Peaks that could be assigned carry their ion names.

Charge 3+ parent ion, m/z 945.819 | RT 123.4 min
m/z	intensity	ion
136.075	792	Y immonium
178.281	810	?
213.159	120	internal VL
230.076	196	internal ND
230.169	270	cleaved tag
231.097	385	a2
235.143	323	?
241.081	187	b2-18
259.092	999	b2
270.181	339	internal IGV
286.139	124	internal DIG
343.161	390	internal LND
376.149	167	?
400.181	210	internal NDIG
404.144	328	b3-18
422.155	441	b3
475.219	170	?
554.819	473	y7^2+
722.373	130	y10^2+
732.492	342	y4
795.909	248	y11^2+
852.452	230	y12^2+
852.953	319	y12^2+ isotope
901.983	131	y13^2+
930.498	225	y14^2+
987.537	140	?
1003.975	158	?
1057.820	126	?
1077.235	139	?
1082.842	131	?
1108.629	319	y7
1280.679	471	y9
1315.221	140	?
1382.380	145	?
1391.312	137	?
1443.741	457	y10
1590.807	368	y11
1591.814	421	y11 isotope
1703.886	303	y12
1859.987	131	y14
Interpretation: EEYVLNDIGVIFYGDFNDIK(+229.16)SR - 90%
Molecular formula: C127[13C]4H196N29[15N]O40; Theoretical neutral mass: 2834.4330 Da; Bond coverage: 10 of 21; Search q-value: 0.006

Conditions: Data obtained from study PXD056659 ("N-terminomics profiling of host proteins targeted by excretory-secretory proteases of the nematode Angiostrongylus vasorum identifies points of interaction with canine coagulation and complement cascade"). Species listed for the study: Canis lupus familiaris and Angiostrongylus vasorum. ProteoMiner enrichment, reduction/alkylation, TMT10plex N-terminal labelling, pooling, trypsin digestion, HPG-ALD polymer negative selection (TAILS), C18 cleanup; nanoLC C18 Orbitrap Fusion Lumos DDA, HCD, positive mode. Sample conditions: material: plasma (citrate); health: healthy; tmt channels: Angiostrongylus vasorum ESP-treated and PBS control, 5 dogs each; extract: post-polymer N-terminal peptides (TAILS). The digest was prepared with trypsin. Acquisition details: instrument Orbitrap Fusion Lumos, fragmentation HCD.